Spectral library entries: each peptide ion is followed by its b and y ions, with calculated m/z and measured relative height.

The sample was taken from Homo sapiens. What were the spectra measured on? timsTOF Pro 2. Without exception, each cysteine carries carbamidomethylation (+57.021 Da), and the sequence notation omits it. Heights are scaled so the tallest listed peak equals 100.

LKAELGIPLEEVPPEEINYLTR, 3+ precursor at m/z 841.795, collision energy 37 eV
242.1863 = 8 b2
442.2660 = 9 b4
468.2999 = 11 b9++
532.8212 = 9 b10++
552.3140 = 1 y4
555.3501 = 8 b5
567.7931 = 11 y9++
597.3425 = 29 b11++
612.3715 = 9 b6
616.3195 = 100 y10++
646.8766 = 18 b12++
665.8537 = 15 y11++
666.3569 = 12 y5
695.4030 = 12 b13++
725.4556 = 7 b7
779.4410 = 6 y6
822.5084 = 8 b8
899.9647 = 31 y15++
908.4836 = 5 y7
935.5924 = 6 b9
1037.5262 = 9 y8
1064.6350 = 5 b10
1134.5790 = 14 y9
1193.6776 = 10 b11
1231.6317 = 32 y10
1292.7460 = 14 b12
1330.7002 = 7 y11
1459.7427 = 2 y12

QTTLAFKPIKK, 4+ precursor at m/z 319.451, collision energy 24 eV
275.2078 = 15 y2
331.1612 = 4 b3
388.2918 = 22 y3
485.3446 = 100 y4
613.4396 = 29 y5
760.5080 = 4 y6
831.5451 = 49 y7

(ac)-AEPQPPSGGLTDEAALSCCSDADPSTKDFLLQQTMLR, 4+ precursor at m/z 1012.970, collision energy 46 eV
340.1503 = 63 b3
520.2912 = 19 y4
648.3497 = 60 y5
749.3464 = 53 b7
776.4083 = 49 y6
839.4532 = 100 y14++
863.3894 = 38 b9
889.4924 = 40 y7
932.4853 = 51 y16++
989.9988 = 40 y17++
1033.5148 = 90 y18++
1113.5302 = 67 y19++
1192.5481 = 7 b12
1193.5454 = 40 y20++
1237.0614 = 66 y21++
1293.6035 = 66 y22++
1329.1221 = 43 y23++
1429.1619 = 52 y25++

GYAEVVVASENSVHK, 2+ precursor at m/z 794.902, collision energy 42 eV
292.1292 = 40 b3
383.2401 = 22 y3
421.1718 = 33 b4
470.2722 = 16 y4
520.2402 = 38 b5
584.3151 = 40 y5
619.3086 = 16 b6
713.3577 = 25 y6
718.3770 = 24 b7
789.4141 = 28 b8
800.3897 = 28 y7
871.4268 = 74 y8
876.4462 = 14 b9
970.4952 = 100 y9
1069.5636 = 37 y10
1119.5317 = 5 b11
1168.6321 = 22 y11
1206.5637 = 21 b12

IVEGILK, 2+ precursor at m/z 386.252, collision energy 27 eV
260.1969 = 78 y2
373.2809 = 34 y3
430.3024 = 42 y4
512.3079 = 53 b5
559.3450 = 39 y5
658.4134 = 100 y6

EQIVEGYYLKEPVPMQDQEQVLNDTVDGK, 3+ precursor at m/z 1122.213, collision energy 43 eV
258.1085 = 66 b2
371.1925 = 77 b3
470.2609 = 39 b4
599.3035 = 64 b5
634.3043 = 50 y6
673.3333 = 57 y12++
730.8468 = 100 y13++
748.3472 = 98 y7
774.9009 = 61 b13++
819.3883 = 41 b7
861.4312 = 46 y8
908.9227 = 73 y16++
952.9767 = 43 b16++
960.4996 = 69 y9
1006.9833 = 57 y18++
1010.4902 = 41 b17++
1071.5046 = 55 y19++
1074.5195 = 51 b18++
1088.5582 = 41 y10
1095.5356 = 49 b9
1135.5521 = 31 y20++
1139.0408 = 47 b19++
1192.0941 = 6 y21++
1217.6008 = 38 y11
1223.6306 = 60 b10
1252.6044 = 38 b21++
1309.1464 = 46 b22++
1355.1575 = 38 y23++
1366.1678 = 36 b23++
1383.6682 = 29 y24++
1548.7944 = 57 b13
1554.2657 = 29 y27++

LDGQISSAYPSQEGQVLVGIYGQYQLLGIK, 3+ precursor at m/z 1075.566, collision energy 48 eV
414.1983 = 80 b4
510.2979 = 83 y9++
527.2824 = 100 b5
543.3865 = 81 y5
614.3144 = 74 b6
671.4451 = 53 y6
701.3464 = 64 b7
726.4165 = 44 y13++
772.3835 = 72 b8
834.5084 = 36 y7
935.4469 = 56 b9
989.5540 = 61 y18++
1019.5884 = 92 y9
1032.4996 = 46 b10
1053.5834 = 85 y19++
1145.6257 = 91 y21++
1182.6517 = 40 y10
1227.1573 = 79 y22++
1295.7358 = 38 y11
1352.7573 = 91 y12
1376.6328 = 40 b13
1564.9098 = 58 y14

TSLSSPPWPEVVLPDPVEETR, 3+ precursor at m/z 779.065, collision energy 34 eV
302.1711 = 20 b3
389.2031 = 17 b4
405.2092 = 23 y3
471.7300 = 65 y8++
476.2351 = 23 b5
528.2720 = 53 y9++
534.2518 = 28 y4
573.2878 = 23 b6
577.8062 = 46 y10++
670.3406 = 27 b7
730.3730 = 44 y6
740.3881 = 25 y13++
833.4278 = 27 y14++
845.4000 = 15 y7
856.4199 = 20 b8
930.4805 = 22 y16++
942.4527 = 100 y8
973.9965 = 33 y17++
1017.5126 = 48 y18++
1055.5367 = 31 y9
1074.0546 = 24 y19++
1082.5153 = 8 b10
1154.6052 = 9 y10
1181.5837 = 28 b11
1280.6521 = 19 b12
1393.7362 = 20 b13

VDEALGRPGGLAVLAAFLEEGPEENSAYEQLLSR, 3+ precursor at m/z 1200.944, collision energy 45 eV
375.2350 = 74 y3
488.3191 = 56 y4
616.3777 = 46 y5
618.3408 = 57 b13++
741.3890 = 48 b7
745.4203 = 88 y6
745.9199 = 93 b16++
768.3704 = 65 y13++
796.8812 = 87 y14++
819.4541 = 44 b17++
875.9962 = 95 b18++
908.4836 = 55 y7
940.5175 = 64 b19++
979.5208 = 67 y8
1005.0388 = 80 b20++
1033.5494 = 100 b21++
1066.5527 = 46 y9
1180.5957 = 48 y10
1211.1184 = 65 b24++
1235.6743 = 30 b13
1268.1399 = 30 b25++
1311.6559 = 54 b26++
1419.7954 = 36 b15
1428.7062 = 16 b28++
1438.6809 = 54 y12
1493.2274 = 75 b29++
1535.7336 = 87 y13
1592.7551 = 93 y14
1670.3408 = 26 b32++